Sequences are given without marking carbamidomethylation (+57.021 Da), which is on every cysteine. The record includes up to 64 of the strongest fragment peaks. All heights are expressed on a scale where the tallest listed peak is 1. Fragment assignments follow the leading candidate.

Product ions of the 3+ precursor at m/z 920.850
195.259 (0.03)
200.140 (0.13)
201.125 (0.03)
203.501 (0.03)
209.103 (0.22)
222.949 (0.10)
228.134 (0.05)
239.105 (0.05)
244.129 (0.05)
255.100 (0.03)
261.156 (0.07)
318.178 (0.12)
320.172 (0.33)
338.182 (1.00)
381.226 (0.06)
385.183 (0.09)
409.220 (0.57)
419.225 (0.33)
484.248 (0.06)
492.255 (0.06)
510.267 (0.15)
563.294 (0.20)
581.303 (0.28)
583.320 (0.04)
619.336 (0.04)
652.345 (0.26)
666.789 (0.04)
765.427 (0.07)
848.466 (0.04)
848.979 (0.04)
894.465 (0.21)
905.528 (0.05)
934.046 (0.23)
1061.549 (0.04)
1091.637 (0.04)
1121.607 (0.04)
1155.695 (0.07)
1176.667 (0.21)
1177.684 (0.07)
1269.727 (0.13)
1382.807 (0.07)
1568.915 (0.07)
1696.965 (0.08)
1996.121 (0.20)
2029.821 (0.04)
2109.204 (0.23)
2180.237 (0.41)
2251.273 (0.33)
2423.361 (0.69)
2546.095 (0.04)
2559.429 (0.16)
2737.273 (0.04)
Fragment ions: 261.16 -> y2 +NK; 318.18 -> y3 +G; 419.23 -> y4 +T; 619.34 -> y6 +SI; 1155.70 -> y11; 1269.73 -> y12 +N; 1382.81 -> y13 +I; 1568.92 -> y15 +SV; 1696.97 -> y17 +GA; 848.98 -> y17 2+; 905.53 -> y18 2+ +L; 934.05 -> y19 2+ +G; 1996.12 -> y20 +E; 2109.20 -> y21 +L; 2180.24 -> y22 +A; 2251.27 -> y23 +A; 1176.67 -> y24 2+ +T; 2423.36 -> y25 +A; 201.13 -> b2 +SL; 338.18 -> b3 +H; 409.22 -> b4 +A; 510.27 -> b5 +T; 581.30 -> b6 +A; 652.35 -> b7 +A; 765.43 -> b8 +L; 894.47 -> b9 +E; 1121.61 -> b12 +GLG; 244.13 -> y2-NH3; 320.17 -> b3-H2O; 492.26 -> b5-H2O; 563.29 -> b6-H2O; 381.23 -> a4; 200.14 -> internal-IN-CO; 209.10 -> internal-HA; 228.13 -> internal-IN
Proposed sequence: SLHATAALEGLGASVINPLRVASITGNK [99%]
Modified residues: none; Formula: C120H206N36O38; Calculated mass: 2759.5294 Da; Protein: Alpha-aminoadipate lysW ligase LysX (lysX1, A0A060HMP5); Precursor neutral mass: 2759.528 Da; Order not fixed by the main ion series: S1-L2, S14-V15, P18-A22, S23-I24, N27-K28

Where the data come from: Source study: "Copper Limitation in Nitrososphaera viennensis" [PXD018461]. organism=Nitrososphaera viennensis EN76. Sample conditions: strain: EN76; material: cells; treatment: copper limitation (TETA chelator); time: 13 days; extract: TRIzol protein extract. The digest was prepared with trypsin. Recorded on Q Exactive Plus. Fragments with a clear isotope pattern were recalculated as singly charged ions.